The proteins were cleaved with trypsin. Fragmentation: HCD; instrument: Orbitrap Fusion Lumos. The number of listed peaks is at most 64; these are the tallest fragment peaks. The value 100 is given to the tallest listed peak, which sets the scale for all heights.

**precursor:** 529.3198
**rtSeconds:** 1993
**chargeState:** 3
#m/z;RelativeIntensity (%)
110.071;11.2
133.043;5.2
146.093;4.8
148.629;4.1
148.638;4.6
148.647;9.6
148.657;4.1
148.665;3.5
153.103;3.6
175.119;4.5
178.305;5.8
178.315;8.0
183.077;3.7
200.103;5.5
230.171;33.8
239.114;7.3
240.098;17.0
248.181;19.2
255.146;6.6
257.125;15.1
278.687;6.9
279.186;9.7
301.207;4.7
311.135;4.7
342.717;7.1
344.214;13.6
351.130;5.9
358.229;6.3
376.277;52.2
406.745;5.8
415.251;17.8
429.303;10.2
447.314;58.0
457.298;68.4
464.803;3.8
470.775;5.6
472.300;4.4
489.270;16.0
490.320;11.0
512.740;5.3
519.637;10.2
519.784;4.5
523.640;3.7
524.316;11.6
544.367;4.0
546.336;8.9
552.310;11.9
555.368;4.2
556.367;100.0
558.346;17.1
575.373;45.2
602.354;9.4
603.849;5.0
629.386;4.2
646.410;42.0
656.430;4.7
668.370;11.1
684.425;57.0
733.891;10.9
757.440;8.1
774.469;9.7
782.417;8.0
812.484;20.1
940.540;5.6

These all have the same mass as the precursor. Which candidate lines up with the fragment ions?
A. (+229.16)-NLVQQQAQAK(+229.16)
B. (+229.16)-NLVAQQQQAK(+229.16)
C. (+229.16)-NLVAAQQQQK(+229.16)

Choose A, (+229.16)-NLVQQQAQAK(+229.16).

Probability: 99%
Interpreted peaks: 556.367 -> b3, 457.298 -> b2, 447.314 -> y2, 684.425 -> b4, 376.277 -> y1, 575.373 -> y3, 646.410 -> y4, 230.171 -> whole tag, 812.484 -> b5, 558.346 -> y3-NH3, 257.125 -> internal QQ, 344.214 -> b1, 429.303 -> a2, 774.469 -> y5, 757.440 -> y5-NH3, 940.540 -> b6, 200.103 -> internal QA, 656.430 -> a4, 629.386 -> y4-NH3, 523.640 -> parent-NH3+++